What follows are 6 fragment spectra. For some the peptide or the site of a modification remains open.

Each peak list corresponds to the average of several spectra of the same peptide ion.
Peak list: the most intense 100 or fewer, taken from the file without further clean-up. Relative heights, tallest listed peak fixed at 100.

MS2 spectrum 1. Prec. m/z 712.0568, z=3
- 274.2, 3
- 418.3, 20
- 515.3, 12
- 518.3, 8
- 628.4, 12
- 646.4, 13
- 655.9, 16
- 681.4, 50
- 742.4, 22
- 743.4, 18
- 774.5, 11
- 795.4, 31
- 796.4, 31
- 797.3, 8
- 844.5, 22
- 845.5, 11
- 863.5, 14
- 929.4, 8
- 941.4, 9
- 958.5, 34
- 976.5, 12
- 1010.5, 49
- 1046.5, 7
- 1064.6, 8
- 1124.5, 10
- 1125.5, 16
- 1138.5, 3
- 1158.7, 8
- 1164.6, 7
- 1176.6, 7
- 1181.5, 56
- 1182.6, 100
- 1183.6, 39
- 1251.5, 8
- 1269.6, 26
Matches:
1. KTAGVLGDDL(+6.02)SLNAQQVSGVR: 0.90
Mods: a heavy SILAC label on L10 | Protein match: Inner membrane protein YedI (yedI, P46125)
Assignments: y2 = 274.2, y4 = 418.3, y6-NH3 = 628.4, b14++ = 681.4, b8 = 742.4, y8 = 844.5, y8 isotope = 845.5, y9 = 958.5, b10 = 976.5, b11-NH3 = 1046.5, y11 = 1158.7, b12 = 1176.6

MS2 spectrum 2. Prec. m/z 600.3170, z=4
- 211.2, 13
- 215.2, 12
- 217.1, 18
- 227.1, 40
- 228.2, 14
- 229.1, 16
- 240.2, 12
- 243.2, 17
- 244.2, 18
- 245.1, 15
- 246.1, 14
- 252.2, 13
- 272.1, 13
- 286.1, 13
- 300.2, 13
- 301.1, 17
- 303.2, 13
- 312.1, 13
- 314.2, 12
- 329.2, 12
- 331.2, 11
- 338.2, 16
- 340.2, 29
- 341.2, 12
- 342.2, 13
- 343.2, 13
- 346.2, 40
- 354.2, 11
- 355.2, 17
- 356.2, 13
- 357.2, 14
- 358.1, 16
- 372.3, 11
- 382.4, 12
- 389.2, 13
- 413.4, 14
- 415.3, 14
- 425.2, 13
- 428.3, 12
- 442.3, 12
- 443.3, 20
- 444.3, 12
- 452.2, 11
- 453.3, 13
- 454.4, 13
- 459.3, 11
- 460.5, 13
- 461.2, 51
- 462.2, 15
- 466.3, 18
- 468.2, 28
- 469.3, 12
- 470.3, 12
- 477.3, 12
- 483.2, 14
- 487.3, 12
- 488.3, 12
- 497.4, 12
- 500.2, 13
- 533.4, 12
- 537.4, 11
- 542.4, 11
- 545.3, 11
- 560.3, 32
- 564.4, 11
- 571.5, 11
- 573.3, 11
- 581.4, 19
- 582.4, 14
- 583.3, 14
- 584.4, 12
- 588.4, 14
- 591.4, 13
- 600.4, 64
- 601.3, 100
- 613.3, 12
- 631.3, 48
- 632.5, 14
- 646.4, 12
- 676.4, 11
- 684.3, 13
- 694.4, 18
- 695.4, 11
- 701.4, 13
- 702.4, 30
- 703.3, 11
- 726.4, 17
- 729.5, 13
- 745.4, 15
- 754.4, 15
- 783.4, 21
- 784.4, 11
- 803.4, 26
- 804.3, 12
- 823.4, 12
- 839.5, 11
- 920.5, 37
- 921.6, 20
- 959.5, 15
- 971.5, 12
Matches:
1. LLSEGDELLLLQDGVTAAVDGNR: 0.99
Mods: none | Protein match: Protein TusB (tusB, P45530)
Assignments: b2 = 227.1, y2-NH3 = 272.1, b3 = 314.2, y3 = 346.2, b4-H2O = 425.2, b4 = 443.3, y4 = 461.2, y4 isotope = 462.2, b5 = 500.2, y5 = 560.3, y6-H2O = 613.3, y6 = 631.3, y6 isotope = 632.5, y7-H2O = 684.3, y7 = 702.4, y7 isotope = 703.3, b7-H2O = 726.4, y8 = 803.4, y8 isotope = 804.3, y10 = 959.5

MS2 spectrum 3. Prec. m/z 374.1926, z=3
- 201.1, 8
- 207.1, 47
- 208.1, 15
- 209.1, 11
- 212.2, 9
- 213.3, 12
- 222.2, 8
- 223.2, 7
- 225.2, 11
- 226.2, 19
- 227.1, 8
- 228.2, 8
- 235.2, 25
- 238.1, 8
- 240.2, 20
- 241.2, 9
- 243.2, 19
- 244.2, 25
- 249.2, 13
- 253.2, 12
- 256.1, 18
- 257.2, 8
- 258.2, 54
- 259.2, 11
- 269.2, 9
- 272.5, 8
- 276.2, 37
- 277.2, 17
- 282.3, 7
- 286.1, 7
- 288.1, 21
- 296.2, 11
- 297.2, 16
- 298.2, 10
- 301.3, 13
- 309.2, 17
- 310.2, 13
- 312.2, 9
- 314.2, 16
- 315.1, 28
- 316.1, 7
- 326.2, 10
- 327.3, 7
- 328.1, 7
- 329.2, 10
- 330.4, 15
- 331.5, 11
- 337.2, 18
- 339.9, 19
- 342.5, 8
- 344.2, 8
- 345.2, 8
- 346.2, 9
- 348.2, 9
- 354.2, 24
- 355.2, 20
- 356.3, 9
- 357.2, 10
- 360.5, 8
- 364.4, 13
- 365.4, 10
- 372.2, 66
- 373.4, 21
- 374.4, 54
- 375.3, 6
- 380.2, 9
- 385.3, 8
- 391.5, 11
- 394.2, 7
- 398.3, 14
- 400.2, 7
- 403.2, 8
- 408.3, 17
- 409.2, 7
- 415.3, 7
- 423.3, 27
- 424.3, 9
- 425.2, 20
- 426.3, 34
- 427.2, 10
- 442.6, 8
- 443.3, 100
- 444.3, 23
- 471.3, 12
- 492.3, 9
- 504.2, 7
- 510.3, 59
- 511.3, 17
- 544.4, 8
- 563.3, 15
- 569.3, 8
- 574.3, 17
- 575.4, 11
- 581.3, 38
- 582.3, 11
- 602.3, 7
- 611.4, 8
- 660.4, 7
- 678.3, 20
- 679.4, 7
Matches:
1. KNEAPASFEK: 0.99
Mods: none | Protein match: Exodeoxyribonuclease 7 small subunit (xseB, P0A8G9)
Assignments: b2-H2O = 225.2, b2-NH3 = 226.2, b2 = 243.2, y2-H2O = 258.2, y2 = 276.2, y6++ = 339.9, a3 = 344.2, b3-H2O = 354.2, y3 = 423.3, y3 isotope = 424.3, b4-H2O = 425.2, b4-NH3 = 426.3, b4-NH3 isotope = 427.2, b4 = 443.3, b4 isotope = 444.3, y4 = 510.3, y4 isotope = 511.3, y5 = 581.3, y5 isotope = 582.3, b6 = 611.4, y6-H2O = 660.4, y6 = 678.3, y6 isotope = 679.4

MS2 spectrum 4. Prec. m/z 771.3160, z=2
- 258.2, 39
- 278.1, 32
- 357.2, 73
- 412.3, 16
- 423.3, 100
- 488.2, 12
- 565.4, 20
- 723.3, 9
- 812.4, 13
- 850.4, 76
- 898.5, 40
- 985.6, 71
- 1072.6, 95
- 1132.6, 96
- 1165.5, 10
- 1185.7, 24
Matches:
1. Q(-17.03)SPNSM(+15.99)SDMAAFEK: 0.75
2. Q(-17.03)SPNSMSDM(+15.99)AAFEK: 0.10
Assignments for the leading candidate: y2-H2O = 258.2, b3-H2O = 278.1, y3 = 423.3, y5 = 565.4, y8 = 898.5, y10 = 1132.6

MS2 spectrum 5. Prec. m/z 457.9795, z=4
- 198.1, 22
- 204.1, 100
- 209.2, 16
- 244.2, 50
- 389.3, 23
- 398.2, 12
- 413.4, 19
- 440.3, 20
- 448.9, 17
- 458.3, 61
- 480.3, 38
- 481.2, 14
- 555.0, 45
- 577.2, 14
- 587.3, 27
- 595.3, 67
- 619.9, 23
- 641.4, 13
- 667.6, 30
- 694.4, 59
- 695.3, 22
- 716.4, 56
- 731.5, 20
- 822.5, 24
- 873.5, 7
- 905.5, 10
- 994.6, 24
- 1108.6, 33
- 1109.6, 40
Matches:
1. AEIYN(+0.98)KDGN(+0.98)KVDLYGK: 0.99
Mods: deamidation on N5 and deamidation on N9 | Protein match: Outer membrane porin F (ompF, P02931)
Assignments: y2 = 204.1, y11+++ = 413.4, y4 = 480.3, y4 isotope = 481.2, y10++ = 555.0, y5 = 595.3, y6 = 694.4, y6 isotope = 695.3, y7 = 822.5, y9 = 994.6, y10 = 1109.6

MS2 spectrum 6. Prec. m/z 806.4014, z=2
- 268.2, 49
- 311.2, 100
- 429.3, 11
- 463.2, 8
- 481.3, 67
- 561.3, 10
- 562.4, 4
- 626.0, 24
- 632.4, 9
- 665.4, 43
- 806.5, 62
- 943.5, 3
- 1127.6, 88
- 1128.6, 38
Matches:
1. EAGVQEADFL(+6.02)ANVDK: 0.60
2. something else: 0.40
Assignments: y6 = 665.4, y10 = 1127.6, y10 isotope = 1128.6

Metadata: The biological source of the sample is Escherichia coli. Acquired with HCD fragmentation. Fragments were measured at unit resolution, so match them within 0.5 m/z.